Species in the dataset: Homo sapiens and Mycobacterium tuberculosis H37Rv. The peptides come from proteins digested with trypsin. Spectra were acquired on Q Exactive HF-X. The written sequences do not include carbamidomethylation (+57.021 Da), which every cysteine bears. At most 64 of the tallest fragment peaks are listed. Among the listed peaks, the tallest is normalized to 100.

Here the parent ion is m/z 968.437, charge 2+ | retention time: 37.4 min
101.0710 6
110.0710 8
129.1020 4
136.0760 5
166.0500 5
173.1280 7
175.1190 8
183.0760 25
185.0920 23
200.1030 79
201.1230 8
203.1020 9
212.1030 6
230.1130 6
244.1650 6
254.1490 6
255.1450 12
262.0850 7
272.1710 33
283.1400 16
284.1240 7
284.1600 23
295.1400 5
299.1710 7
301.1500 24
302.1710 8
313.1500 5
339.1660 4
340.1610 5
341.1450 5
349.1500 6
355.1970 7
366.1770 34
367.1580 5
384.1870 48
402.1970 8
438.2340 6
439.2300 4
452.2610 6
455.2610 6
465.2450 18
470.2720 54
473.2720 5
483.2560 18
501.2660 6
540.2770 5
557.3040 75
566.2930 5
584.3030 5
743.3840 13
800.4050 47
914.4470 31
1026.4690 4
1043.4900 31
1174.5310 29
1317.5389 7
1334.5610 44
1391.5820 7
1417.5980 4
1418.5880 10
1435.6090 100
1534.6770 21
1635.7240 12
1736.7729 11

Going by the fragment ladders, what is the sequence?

Given a precursor m/z of 968.437 and a charge of 2+, the neutral mass equals 1934.859 Da.

y ladder from the C-terminus, baseline water + proton = 19.018:
y1 175.1190: +156.1012 = R
y2 272.1710: +97.0520 = P
y4 470.2720: +198.1010 = a gap (could be P + T, in either order)
y5 557.3040: +87.0320 = S
y6 743.3840: +186.0800 = W
y7 800.4050: +57.0210 = G
y8 914.4470: +114.0420 = N
y9 1043.4900: +129.0430 = E
y10 1174.5310: +131.0410 = M
y11 1334.5610: +160.0300 = C(+57.02)
y12 1435.6090: +101.0480 = T
y13 1534.6770: +99.0680 = V
y14 1635.7240: +101.0470 = T
y15 1736.7729: +101.0489 = T
Gap from the last y ion to MH+: 199.09 = a gap (could be A + Q, in either order)

Take a proton (1.007) as the start and read the b series from the N-terminus:
b2 200.1030: +199.0957 = a gap (could be A + Q, in either order)
b3 301.1500: +101.0470 = T
b4 402.1970: +101.0470 = T
b5 501.2660: +99.0690 = V

From these steps alone: [gap 199.0957]TTVTCMENGWS[gap 198.1010]PR.

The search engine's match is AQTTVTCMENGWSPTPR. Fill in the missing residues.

199.0957 = AQ (calculated 199.096)
198.1010 = PT (calculated 198.100)
The peptide's calculated mass is 1934.861 Da.

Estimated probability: 0.99
Identified fragments: y1 at 175.1190; y2 at 272.1710; y4 at 470.2720; y5 at 557.3040; y6 at 743.3840; y7 at 800.4050; y8 at 914.4470; y9 at 1043.4900; y10 at 1174.5310; y11 at 1334.5610; y12 at 1435.6090; y13 at 1534.6770; y14 at 1635.7240; y15 at 1736.7729; b2 at 200.1030; b3 at 301.1500; b4 at 402.1970; b5 at 501.2660; y2-NH3 at 255.1450; y4-H2O at 452.2610; y5-NH3 at 540.2770; y9-NH3 at 1026.4690; y11-NH3 at 1317.5389; y12-H2O at 1417.5980; y12-NH3 at 1418.5880; b2-NH3 at 183.0760; b3-H2O at 283.1400; b3-NH3 at 284.1240; b4-H2O at 384.1870; b5-H2O at 483.2560; b6-H2O at 584.3030; a5 at 473.2720; internal TV-CO at 173.1280; internal SP at 185.0920; internal TV at 201.1230; internal TT at 203.1020; internal QT-H2O at 212.1030; internal QT at 230.1130; internal TC at 262.0850; internal TTV-H2O at 284.1600; internal TTV at 302.1710; imm Q at 101.0710